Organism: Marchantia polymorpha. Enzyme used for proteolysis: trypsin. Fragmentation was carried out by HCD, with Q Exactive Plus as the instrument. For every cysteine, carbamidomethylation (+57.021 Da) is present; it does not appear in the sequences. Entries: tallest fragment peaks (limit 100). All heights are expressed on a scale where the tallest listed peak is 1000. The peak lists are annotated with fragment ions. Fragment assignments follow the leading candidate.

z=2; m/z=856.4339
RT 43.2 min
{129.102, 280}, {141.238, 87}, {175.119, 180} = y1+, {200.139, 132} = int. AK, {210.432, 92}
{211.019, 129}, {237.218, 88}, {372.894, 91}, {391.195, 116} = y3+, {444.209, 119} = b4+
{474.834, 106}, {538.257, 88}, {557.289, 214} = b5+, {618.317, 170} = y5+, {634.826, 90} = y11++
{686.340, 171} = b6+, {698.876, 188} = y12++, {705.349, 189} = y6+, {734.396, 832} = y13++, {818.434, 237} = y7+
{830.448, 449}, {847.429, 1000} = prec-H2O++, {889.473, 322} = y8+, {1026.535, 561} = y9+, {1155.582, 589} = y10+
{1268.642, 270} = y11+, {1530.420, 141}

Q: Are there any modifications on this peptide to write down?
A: None.

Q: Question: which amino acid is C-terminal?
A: R (arginine).

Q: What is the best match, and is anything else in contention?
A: EDAKLEHALSVQSER
Confidence: 99%
Close rivals: none

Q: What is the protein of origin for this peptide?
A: C2 domain-containing protein (AXG93_879s1070, A0A176WS12), residues 1034 to 1048.

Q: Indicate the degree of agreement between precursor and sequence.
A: With a calculated m/z of 856.4341, the error comes to -0.3 ppm.

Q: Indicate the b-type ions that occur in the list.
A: b4, b5 and b6.

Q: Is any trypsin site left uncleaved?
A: 1, namely after K4.